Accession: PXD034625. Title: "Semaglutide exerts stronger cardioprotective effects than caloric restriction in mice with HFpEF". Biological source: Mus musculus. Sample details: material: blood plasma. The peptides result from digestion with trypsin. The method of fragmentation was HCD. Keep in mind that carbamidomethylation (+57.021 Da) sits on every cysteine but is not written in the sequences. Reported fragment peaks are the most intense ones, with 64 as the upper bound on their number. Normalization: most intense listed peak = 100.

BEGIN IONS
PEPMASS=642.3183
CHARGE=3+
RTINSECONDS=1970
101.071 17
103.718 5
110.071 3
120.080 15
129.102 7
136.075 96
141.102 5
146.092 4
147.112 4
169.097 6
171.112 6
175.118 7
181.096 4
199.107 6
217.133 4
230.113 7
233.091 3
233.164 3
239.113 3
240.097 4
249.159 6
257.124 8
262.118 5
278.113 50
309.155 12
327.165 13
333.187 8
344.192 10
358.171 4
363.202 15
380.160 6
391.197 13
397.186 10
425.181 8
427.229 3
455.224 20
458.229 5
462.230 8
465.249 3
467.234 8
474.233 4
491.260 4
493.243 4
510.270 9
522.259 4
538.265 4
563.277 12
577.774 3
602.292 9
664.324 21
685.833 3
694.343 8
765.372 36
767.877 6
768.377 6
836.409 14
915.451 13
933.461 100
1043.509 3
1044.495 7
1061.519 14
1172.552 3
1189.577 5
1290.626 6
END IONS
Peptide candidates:
* GGYIFPTQQPATTTEASR | 99%
Chemical formula: C84H129N23O29; Calculated mass: 1923.9327 Da; Mass error: +0.2 ppm; Explained intensity: 84%; Cleavages seen: 14 of 17; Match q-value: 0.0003; Measured neutral mass: 1923.933 Da
Assigned peaks:
| m/z | ion |
|---|---|
| 101.07 | imm. Q |
| 120.08 | imm. F |
| 136.08 | imm. Y |
| 141.10 | internal PA-CO |
| 169.10 | internal PA |
| 171.11 | internal PT-CO |
| 175.12 | y1+ |
| 181.10 | internal PT-H2O |
| 199.11 | internal PT |
| 230.11 | internal TQ |
| 257.12 | internal QQ |
| 278.11 | b3+ |
| 309.16 | internal PTQ-H2O |
| 327.17 | internal PTQ |
| 333.19 | y3+ |
| 358.17 | internal TQQ |
| 363.20 | a4+ |
| 391.20 | b4+ |
| 455.22 | internal PTQQ |
| 458.23 | y9-H2O++ |
| 462.23 | y4+ |
| 467.23 | y9++ |
| 474.23 | internal FPTQ |
| 510.27 | a5+ |
| 522.26 | y10-H2O++ |
| 538.27 | b5+ |
| 563.28 | y5+ |
| 664.32 | y6+ |
| 685.83 | y13-NH3++ |
| 694.34 | y13++ |
| 765.37 | y7+ |
| 767.88 | y14++ |
| 768.38 | y14++ iso1 |
| 836.41 | y8+ |
| 915.45 | y9-H2O+ |
| 933.46 | y9+ |
| 1043.51 | y10-H2O+ |
| 1044.50 | y10-NH3+ |
| 1061.52 | y10+ |
| 1172.55 | y11-NH3+ |
| 1189.58 | y11+ |
| 1290.63 | y12+ |